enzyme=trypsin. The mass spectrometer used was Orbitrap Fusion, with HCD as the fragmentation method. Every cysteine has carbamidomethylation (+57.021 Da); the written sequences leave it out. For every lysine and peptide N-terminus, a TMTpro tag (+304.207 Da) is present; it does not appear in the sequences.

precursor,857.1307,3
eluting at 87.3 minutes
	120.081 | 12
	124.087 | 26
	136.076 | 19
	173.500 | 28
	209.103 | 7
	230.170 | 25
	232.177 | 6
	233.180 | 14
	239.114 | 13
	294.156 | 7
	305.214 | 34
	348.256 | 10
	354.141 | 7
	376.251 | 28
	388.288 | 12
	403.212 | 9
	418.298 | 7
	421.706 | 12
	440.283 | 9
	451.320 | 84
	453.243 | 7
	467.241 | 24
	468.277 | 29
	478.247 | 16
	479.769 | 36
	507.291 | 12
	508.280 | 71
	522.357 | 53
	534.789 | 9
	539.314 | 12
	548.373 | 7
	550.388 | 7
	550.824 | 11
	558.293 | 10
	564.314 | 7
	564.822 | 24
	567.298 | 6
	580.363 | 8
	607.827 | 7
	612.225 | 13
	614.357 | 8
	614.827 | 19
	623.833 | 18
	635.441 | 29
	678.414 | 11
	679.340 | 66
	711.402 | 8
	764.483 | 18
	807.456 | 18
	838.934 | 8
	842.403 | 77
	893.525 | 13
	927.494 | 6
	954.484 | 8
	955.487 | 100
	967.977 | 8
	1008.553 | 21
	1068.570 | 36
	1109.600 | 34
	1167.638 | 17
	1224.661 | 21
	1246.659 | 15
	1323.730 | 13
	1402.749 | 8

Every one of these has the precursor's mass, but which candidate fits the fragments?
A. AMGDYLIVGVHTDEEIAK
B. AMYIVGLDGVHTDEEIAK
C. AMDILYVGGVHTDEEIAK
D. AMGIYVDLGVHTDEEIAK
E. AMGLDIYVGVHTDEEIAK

A (AMGDYLIVGVHTDEEIAK).

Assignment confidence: 0.99
Ions assigned: y1 +K = 451.320; y2 +A = 522.357; y3 +I = 635.441; y4 +E = 764.483; y5 +E = 893.525; y6 +D = 1008.553; y7 +T = 1109.600; y8 +H = 1246.659; y8++ = 623.833; y10 +GV = 1402.749; b1 +A = 376.251; b2 +M = 507.291; b3 +G = 564.314; b4 +D = 679.340; b5 +Y = 842.403; b6 +L = 955.487; b7 +I = 1068.570; b8 +V = 1167.638; b9 +G = 1224.661; b10 +V = 1323.730; b13++ +HTD = 838.934; b15++ +EE = 967.977; y8-H2O++ = 614.827; a1 = 348.256; a6 = 927.494; internal HT = 239.114; internal GVH = 294.156; internal HTD = 354.141; Imm-Y = 136.076; whole tag = 305.214